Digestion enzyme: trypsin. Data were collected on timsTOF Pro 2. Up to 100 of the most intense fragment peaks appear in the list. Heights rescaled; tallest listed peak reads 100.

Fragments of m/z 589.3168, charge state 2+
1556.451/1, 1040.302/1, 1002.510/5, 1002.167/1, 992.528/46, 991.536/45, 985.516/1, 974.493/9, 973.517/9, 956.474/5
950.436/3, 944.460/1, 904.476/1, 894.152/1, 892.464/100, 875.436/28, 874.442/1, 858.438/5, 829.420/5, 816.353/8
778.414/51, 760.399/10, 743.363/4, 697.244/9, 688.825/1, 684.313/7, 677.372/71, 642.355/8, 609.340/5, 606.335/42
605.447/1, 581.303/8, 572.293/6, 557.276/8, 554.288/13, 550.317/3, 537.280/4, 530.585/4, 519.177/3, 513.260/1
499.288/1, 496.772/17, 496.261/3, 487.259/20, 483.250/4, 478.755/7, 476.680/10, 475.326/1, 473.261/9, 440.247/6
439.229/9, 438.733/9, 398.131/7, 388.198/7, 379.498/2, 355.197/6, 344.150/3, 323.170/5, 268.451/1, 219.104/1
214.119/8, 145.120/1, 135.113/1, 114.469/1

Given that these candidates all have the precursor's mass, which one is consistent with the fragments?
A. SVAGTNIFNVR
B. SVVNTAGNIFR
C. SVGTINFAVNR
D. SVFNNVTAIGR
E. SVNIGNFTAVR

SVVNTAGNIFR, listed as B. For the b and y ions, the match counts are 2 for A, 8 for B, 4 for C, 2 for D and 2 for E.

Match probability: 99%
Assignments:
internal VN: 214.12
b5-H2O: 483.25
y9-H2O²⁺: 487.26
y9²⁺: 496.26
y10-NH3²⁺: 537.28
b6-H2O: 554.29
b6: 572.29
y5: 606.34
y6: 677.37
b8: 743.36
y7-H2O: 760.40
y7: 778.41
y8-H2O: 874.44
y8-NH3: 875.44
y8: 892.46
y9-H2O: 973.52
y9-NH3: 974.49
b10-H2O: 985.52
y9: 991.54